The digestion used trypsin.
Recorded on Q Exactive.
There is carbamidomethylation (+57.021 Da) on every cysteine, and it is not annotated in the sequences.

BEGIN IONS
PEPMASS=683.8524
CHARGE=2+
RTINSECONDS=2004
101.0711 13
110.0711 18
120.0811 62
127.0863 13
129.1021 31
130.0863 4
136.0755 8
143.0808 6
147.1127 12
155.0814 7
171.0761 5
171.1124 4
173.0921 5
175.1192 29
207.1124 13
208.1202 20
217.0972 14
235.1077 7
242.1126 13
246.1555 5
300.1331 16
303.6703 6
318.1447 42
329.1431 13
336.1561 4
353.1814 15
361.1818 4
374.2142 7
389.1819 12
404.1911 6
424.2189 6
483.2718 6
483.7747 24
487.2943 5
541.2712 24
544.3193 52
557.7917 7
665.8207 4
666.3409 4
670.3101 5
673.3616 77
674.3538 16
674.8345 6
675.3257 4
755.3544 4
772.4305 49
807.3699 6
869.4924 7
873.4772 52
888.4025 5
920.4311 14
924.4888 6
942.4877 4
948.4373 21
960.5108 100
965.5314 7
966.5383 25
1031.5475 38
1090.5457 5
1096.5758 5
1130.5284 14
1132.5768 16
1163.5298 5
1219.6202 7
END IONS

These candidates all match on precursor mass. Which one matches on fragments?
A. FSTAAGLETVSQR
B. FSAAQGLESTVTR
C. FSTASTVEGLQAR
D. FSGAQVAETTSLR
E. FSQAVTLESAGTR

Candidate C: FSTASTVEGLQAR. The counts of b and y ions that match are 7 for A, 4 for B, 13 for C, 4 for D and 4 for E.

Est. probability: 99%
Assignments:
y1	175.1192
y2	246.1555
y3	374.2142
y4	487.2943
y5	544.3193
y6	673.3616
y7	772.4305
y8	873.4772
y9	960.5108
y10	1031.5475
y12	1219.6202
b2	235.1077
b3	336.1561
y11-H2O^2+	557.7917
b2-H2O	217.0972
b3-H2O	318.1447
b4-H2O	389.1819
a2	207.1124
int TA-H2O	155.0814
int GL	171.1124
int TA	173.0921
Imm-Q	101.0711
Imm-F	120.0811